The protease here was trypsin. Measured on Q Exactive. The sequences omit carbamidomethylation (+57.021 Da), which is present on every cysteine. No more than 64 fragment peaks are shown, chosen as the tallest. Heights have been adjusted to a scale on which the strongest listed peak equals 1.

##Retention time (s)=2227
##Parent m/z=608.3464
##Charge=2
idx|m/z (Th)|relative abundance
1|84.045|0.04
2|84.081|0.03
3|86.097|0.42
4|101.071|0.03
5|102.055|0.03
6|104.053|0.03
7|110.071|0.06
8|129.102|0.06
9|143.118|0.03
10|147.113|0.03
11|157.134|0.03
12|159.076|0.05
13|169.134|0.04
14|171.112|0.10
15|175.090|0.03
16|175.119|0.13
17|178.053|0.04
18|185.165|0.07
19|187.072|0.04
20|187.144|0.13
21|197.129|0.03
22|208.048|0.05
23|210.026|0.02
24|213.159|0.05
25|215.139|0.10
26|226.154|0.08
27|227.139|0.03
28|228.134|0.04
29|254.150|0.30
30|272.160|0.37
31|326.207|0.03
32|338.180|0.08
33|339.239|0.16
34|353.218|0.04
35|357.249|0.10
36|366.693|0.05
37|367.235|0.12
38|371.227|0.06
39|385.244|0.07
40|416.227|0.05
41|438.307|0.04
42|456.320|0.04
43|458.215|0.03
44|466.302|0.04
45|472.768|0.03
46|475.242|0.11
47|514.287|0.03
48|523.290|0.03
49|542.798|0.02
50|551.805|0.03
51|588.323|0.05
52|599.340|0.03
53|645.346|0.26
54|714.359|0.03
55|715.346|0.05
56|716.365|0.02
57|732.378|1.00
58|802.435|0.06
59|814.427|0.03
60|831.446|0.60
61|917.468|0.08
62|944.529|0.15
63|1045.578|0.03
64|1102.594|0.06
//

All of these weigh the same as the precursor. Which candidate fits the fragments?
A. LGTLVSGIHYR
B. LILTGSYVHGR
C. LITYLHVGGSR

Option A: LGTLVSGIHYR. In terms of matched b and y ions, the counts are 18 for A, 3 for B and 3 for C.

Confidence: 0.99
Fragment ions:
86.097 → imm. L/I
110.071 → imm. H
143.118 → a2
159.076 → int(GT)
171.112 → b2
175.119 → y1
185.165 → int(LV-CO)
187.144 → int(TL-CO)
197.129 → int(TL-H2O)
213.159 → int(LV)
215.139 → int(TL)
254.150 → b3-H2O
272.160 → b3
338.180 → y2
357.249 → a4
366.693 → y6++
367.235 → b4-H2O
371.227 → int(GTLV)
385.244 → b4
416.227 → y7++
458.215 → y3-NH3
466.302 → b5-H2O
472.768 → y8++
475.242 → y3
514.287 → y9-H2O++
523.290 → y9++
542.798 → y10-H2O++
551.805 → y10++
588.323 → y4
599.340 → prec-H2O++
645.346 → y5
715.346 → y6-NH3
732.378 → y6
814.427 → y7-NH3
831.446 → y7
944.529 → y8
1045.578 → y9
1102.594 → y10